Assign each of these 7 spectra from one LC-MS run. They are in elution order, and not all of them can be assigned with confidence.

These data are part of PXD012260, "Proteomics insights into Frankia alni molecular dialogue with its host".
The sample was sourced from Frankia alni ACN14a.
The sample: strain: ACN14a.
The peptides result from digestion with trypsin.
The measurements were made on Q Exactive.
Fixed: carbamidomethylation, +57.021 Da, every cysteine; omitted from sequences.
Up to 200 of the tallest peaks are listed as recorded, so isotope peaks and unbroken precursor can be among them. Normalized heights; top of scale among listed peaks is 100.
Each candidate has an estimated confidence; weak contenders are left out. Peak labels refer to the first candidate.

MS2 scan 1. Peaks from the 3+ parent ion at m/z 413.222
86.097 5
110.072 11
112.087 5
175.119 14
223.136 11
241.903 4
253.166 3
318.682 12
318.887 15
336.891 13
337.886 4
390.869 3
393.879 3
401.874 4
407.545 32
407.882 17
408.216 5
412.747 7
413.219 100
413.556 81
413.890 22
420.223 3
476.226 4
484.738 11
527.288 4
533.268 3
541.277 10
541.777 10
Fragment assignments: y1 (175.12) | y3(2+) (223.14) | y7(2+) (484.74) | y7-NH3(2+) (476.23) | b2-NH3 (253.17) | precursor-NH3(3+) (407.55) | L/I immonium (86.10) | H immonium (110.07) | R-NH3 immonium (112.09) | precursor-NH3(3+) M+1 (407.88) | precursor-NH3(3+) M+2 (408.22)
Potential peptides:
  LREQHENRR, probability 95%
Molecular formula: C49H84N22O16 | Calculated monoisotopic mass: 1236.6436 Da | Intensity explained: 28% | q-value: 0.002

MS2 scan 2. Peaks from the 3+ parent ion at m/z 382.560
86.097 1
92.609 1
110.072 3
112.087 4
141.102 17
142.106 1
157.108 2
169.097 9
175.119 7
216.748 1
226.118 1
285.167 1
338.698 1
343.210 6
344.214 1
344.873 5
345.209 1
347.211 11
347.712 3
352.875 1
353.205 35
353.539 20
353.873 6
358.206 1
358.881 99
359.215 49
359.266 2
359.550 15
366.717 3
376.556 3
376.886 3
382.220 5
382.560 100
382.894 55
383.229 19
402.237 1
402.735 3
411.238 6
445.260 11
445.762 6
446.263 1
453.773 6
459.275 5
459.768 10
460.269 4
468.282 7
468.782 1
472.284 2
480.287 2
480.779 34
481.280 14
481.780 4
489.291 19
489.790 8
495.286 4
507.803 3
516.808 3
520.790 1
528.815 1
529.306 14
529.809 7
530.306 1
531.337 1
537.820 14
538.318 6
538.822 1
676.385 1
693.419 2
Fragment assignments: y1 (175.12) | y7(2+) (353.21) | y10(2+) (495.29) | b3 (285.17) | y1-H2O (157.11) | precursor-H2O(3+) (376.56) | precursor(3+) (382.56) | L/I immonium (86.10) | R-NH3 immonium (112.09) | precursor(3+) M+1 (382.89) | precursor(3+) M+2 (383.23)
Potential peptides:
  RGARLAGAFAR, probability 40%

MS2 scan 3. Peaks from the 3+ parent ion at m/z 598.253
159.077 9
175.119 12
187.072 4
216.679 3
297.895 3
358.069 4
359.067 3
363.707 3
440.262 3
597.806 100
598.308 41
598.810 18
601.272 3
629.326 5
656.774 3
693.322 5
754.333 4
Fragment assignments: y1 (175.12) | y5 (693.32) | y9(2+) (601.27) | b2 (187.07) | y5-CH4SO (629.33) | y10-H2O(2+) (656.77) | a2 (159.08)
Potential peptides:
  DAFEEHENQPHM(ox)HR, probability 80%

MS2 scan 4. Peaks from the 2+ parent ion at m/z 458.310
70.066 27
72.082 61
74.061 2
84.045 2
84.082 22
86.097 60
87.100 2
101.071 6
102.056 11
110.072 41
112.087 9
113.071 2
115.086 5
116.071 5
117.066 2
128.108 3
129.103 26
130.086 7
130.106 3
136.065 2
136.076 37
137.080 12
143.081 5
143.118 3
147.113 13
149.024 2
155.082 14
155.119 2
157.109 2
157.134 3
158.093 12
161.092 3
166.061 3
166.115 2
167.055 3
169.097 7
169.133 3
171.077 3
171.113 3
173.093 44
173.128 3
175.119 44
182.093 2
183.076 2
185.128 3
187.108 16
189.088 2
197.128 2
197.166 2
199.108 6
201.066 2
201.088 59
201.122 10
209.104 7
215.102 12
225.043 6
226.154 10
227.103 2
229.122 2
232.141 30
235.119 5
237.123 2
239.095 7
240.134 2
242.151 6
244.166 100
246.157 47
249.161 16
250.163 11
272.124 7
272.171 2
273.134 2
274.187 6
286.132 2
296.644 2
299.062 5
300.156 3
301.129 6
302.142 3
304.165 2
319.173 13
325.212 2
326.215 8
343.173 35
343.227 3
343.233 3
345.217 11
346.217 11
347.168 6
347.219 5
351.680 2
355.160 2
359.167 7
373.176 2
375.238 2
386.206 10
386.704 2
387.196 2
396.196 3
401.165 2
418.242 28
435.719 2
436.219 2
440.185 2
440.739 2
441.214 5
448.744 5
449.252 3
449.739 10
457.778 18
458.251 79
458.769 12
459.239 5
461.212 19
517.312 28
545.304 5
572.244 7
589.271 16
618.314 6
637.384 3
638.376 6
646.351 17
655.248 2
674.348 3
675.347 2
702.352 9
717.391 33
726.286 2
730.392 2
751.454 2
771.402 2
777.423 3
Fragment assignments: no ion series assigned
Potential peptides: none found

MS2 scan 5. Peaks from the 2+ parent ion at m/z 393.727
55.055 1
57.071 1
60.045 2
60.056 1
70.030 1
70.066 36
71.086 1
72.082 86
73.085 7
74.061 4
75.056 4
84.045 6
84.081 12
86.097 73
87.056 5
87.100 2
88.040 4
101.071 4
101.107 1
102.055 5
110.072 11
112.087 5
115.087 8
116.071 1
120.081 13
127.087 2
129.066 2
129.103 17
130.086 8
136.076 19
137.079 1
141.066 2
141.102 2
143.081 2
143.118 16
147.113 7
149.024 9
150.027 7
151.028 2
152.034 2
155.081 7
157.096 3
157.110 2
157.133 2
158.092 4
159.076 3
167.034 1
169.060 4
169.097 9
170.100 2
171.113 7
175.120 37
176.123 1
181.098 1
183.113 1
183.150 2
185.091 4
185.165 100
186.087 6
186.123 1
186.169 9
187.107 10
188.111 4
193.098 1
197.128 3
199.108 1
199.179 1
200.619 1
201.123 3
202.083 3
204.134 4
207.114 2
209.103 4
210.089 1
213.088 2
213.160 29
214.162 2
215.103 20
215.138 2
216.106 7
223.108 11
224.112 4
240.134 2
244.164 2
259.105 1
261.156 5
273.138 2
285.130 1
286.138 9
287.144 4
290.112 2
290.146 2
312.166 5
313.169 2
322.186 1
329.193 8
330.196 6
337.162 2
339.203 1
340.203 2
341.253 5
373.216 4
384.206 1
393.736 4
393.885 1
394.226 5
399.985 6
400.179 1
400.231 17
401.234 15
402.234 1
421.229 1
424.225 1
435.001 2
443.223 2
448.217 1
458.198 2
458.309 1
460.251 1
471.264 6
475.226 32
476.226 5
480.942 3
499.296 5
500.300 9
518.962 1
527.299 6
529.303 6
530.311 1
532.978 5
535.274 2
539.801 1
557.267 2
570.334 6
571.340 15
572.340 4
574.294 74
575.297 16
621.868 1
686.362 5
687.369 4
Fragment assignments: no ion series assigned
Potential peptides: unassigned
Seems to contain ions of: VDAVAPGR/2 at m/z 392.72, with y1 (175.12) | b2 (215.10) | b3 (286.14) | y3 (329.19) | y4 (400.23) | y5 (499.30) | y6 (570.33)

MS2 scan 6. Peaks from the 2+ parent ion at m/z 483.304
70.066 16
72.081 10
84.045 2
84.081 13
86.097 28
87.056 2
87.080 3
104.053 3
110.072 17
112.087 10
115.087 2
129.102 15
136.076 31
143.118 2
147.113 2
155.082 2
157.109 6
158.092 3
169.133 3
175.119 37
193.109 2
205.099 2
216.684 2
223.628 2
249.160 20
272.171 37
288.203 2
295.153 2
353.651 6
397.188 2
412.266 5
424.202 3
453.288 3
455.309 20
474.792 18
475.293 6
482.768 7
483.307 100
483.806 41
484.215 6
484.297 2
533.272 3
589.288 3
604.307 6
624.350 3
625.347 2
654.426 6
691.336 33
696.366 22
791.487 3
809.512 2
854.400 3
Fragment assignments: y1 (175.12) | y7 (809.51) | b6 (654.43) | b7 (791.49) | y1-H2O (157.11) | y1-NH3 (158.09) | y2-NH3 (295.15) | precursor-NH3(2+) (474.79) | precursor(2+) (483.31) | V immonium (72.08) | L/I immonium (86.10) | H immonium (110.07) | R-NH3 immonium (112.09) | precursor-NH3(2+) M+1 (475.29) | precursor(2+) M+1 (483.81)
Potential peptides:
  RVTALIHR, probability 45%

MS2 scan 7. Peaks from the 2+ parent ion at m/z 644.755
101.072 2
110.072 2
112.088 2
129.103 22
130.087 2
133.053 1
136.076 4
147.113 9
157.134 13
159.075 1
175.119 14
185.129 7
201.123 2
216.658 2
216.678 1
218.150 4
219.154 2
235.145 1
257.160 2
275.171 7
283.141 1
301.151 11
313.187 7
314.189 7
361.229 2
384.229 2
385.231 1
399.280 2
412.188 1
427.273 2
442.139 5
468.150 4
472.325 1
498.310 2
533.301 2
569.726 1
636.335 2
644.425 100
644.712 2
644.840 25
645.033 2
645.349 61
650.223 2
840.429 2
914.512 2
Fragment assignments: no ion series assigned
Potential peptides: not identified